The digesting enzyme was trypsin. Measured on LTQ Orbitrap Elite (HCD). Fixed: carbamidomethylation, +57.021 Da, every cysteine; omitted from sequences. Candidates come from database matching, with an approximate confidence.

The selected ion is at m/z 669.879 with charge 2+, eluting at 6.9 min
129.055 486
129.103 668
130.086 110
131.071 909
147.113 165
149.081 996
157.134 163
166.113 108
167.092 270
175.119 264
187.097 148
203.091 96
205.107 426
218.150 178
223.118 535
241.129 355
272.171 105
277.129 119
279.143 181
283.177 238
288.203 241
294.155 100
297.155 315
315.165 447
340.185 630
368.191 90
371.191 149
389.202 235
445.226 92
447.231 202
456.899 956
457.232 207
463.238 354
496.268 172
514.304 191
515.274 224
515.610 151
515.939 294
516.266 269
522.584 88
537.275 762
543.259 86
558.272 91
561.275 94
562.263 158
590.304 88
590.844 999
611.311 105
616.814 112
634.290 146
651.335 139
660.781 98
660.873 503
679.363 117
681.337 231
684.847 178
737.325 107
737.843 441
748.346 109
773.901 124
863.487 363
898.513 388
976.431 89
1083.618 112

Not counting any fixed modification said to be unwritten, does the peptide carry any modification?
No reportable modification.

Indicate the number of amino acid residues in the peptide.
The peptide is 13 residues long.

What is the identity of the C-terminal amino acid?
Arginine (R).

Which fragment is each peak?
y1 = 175.119, int(PGK) = 283.177, y2 = 288.203, int(PEL) = 340.185, y4 = 514.304, y11(2+) = 590.844, precursor-18(2+) = 660.873, y8 = 898.513

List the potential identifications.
{"GTPGKGAQKPELR": 0.99}

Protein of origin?
Isoform 2 of Protein RUFY3 (Rufy3, Q9D394-2), residues 555 to 567; it is shared, with other genes numbering 1.

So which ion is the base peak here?
The m/z 590.844 peak is y11(2+), meaning the last 11 residues (PGKGAQKPELR), charge 2+.

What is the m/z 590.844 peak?
The peak at m/z 590.844 is assigned to y11(2+), which represents the last 11 residues (PGKGAQKPELR), charge 2+.

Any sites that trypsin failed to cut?
1, located after K5.